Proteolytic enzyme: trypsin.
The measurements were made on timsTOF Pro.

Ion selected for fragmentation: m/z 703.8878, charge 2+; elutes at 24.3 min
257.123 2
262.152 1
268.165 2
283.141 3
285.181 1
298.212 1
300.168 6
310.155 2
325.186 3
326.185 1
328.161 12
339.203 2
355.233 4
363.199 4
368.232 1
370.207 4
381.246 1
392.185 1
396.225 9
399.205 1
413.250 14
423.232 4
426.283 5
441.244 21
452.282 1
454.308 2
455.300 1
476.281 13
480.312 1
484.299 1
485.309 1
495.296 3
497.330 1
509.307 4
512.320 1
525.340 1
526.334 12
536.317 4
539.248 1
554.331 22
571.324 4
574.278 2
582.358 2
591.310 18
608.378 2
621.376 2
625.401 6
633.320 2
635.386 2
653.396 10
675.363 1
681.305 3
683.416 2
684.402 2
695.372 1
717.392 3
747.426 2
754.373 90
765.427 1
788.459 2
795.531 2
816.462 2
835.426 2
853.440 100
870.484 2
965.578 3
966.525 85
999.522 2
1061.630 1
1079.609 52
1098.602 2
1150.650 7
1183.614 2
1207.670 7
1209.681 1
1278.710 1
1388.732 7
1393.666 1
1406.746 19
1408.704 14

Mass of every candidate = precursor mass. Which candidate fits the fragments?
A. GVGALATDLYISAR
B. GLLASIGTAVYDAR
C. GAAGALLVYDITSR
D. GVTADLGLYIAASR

C.

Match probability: 0.99
Assignments: b4 at 257.123 | y2 at 262.152 | internal ALL at 298.212 | a5 at 300.168 | b5-18 at 310.155 | b5 at 328.161 | internal GALL at 355.233 | y3 at 363.199 | a6 at 413.250 | b6-18 at 423.232 | b6 at 441.244 | y4 at 476.281 | a7 at 526.334 | b7-18 at 536.317 | b7 at 554.331 | y5-17 at 574.278 | y5 at 591.310 | a8 at 625.401 | b8-18 at 635.386 | b8 at 653.396 | parent-17^2 at 695.372 | y6 at 754.373 | b9 at 816.462 | y7-18 at 835.426 | y7 at 853.440 | y8 at 966.525 | y9 at 1079.609 | y10 at 1150.650 | y11 at 1207.670 | y12 at 1278.710